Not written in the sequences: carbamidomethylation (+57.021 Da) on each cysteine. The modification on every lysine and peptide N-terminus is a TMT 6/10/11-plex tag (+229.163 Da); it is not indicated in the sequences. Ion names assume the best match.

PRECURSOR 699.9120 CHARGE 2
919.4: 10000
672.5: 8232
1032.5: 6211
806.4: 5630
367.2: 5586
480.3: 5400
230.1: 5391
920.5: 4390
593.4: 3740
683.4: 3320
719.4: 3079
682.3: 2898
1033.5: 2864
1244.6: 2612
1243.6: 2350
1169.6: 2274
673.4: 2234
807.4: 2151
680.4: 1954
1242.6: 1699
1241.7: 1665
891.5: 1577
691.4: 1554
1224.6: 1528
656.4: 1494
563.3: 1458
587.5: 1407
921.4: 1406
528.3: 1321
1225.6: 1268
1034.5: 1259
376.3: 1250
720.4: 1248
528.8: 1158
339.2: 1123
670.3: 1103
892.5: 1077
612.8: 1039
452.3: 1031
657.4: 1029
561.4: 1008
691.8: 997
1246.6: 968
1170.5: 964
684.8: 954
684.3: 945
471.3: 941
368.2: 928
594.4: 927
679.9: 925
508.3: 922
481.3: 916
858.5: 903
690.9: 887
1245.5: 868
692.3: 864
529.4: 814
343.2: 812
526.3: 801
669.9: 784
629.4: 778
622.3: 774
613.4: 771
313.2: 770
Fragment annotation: a1 at 339.2; b1 at 367.2; b1 13C at 368.2; a2 at 452.3; b2 at 480.3; b2 13C at 481.3; y4 at 508.3; b8^2+ at 563.3; b3 at 593.4; b3 13C at 594.4; y5 at 622.3; b4 at 680.4; p-H2O^2+ at 690.9; y6 at 719.4; y6 13C at 720.4; y7 at 806.4; y7 13C at 807.4; b6 at 891.5; b6 13C at 892.5; y8 at 919.4; y8 13C at 920.5; y9 at 1032.5; y9 13C at 1033.5; b9 at 1224.6; b9 13C at 1225.6
Interpretation: HIISPNPHVR
Match probability: 99%
Other contenders: none found
Mods: only the fixed ones
Share of listed intensity explained: 52%
Bonds covered: 8 of 9
Measured neutral mass: 1397.809 Da
Order taken from the database: P7-H8

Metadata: The study covers Homo sapiens and Bos taurus. The study maps C-terminal cyclic imide post-translational modifications in proteins and tests whether the E3 ligase adaptor cereblon recognises them as degrons. Proteomes of tissues (red blood cells, bovine lens) and human cell lines were profiled by TMT-labelled quantitative proteomics to see how cereblon regulates these modifications globally. Experimental condition: strain: HEK293T; material: cells. Proteolysis was carried out with trypsin. Acquisition: CID on Orbitrap Fusion Lumos. Fragment m/z values are accurate only to about 0.5.